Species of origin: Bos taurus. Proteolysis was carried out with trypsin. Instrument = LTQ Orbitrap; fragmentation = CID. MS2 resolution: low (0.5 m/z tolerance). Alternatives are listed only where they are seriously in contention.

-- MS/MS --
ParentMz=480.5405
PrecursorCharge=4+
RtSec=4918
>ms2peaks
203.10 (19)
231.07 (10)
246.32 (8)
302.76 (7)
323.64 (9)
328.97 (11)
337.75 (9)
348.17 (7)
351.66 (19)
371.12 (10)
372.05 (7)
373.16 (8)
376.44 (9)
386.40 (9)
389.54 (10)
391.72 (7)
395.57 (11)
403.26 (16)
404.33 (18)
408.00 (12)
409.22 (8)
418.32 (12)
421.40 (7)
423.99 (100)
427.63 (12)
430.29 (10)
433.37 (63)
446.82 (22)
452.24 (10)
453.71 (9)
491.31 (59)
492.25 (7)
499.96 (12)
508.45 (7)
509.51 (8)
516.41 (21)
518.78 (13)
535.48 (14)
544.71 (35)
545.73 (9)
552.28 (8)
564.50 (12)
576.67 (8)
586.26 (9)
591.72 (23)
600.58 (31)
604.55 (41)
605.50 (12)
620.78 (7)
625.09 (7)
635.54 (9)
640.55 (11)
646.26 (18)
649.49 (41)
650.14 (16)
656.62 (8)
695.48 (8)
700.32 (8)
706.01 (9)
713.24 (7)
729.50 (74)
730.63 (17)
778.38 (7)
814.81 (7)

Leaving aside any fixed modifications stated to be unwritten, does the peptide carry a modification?
No, nothing to report.

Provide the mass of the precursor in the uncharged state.
Taking the proton mass 1.00728 off the m/z and then multiplying by 4 gives 1918.133 Da.

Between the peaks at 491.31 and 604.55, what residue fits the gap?
The separation is 113.24, consistent with leucine or isoleucine (L/I) at residue mass 113.08.

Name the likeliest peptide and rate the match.
1. EVHKLIEGKAPIISGVTK (confidence 0.99)

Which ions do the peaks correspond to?
y5^2 at 246.32, y6^2 at 302.76, b3-18 at 348.17, y4 at 404.33, y8^2 at 408.00, y5 at 491.31, y5 M+1 at 492.25, y12^2 at 600.58, y6 at 604.55, y6 M+1 at 605.50, b12-18^2 at 649.49

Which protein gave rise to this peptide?
Tubulin polymerization-promoting protein (TPPP, Q27957), residues 138 to 155.

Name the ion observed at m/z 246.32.
For m/z 246.32, the assignment is y5^2: the last 5 residues (SGVTK), charge 2+.